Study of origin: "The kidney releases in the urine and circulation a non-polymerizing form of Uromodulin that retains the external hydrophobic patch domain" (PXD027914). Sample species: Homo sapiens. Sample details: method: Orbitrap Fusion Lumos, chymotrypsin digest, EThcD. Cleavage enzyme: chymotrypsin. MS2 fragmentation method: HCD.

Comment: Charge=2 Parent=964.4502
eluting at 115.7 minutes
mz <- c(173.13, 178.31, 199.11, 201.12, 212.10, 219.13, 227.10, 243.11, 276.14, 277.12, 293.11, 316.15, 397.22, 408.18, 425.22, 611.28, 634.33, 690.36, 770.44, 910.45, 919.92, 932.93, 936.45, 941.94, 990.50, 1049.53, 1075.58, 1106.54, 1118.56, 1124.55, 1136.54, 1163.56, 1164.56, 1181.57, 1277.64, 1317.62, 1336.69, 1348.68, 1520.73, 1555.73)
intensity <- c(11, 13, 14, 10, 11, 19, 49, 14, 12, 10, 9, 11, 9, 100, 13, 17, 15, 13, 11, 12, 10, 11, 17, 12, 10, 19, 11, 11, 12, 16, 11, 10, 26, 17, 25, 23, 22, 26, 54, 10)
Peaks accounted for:
internal SL-CO 173.13
internal TP 199.11
internal SL 201.12
internal PE 227.10
y2-H2O 293.11
internal SLD 316.15
y3 408.18
b6 611.28
b9 936.45
b10 1049.53
b11 1164.56
b12 1277.64
y12 1317.62
b13 1348.68
b15 1520.73
Candidates: {"GHSLDTPLDIDIAGDPEY": "very likely"}
PTMs: none | Elemental formula: C84H126N20O32 | Theoretical neutral mass: 1926.8847 Da | Mass error: +0.6 ppm | Matched intensity: 57% | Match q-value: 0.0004 | Species: Homo sapiens | Precursor neutral mass: 1926.886 Da | Order not shown by the fragments: G1-T6, P7-D9, G14-D15, P16-Y18
Likely interfering peptide: GGPGGVGGLGGPGGFGPGGYPGGIHEVSVNQSL, charge 3, m/z 964.47; its peaks: b3 212.10, y2 219.13, b6 425.22, b15 1124.55, b16 1181.57, y13 1336.69, b20 1555.73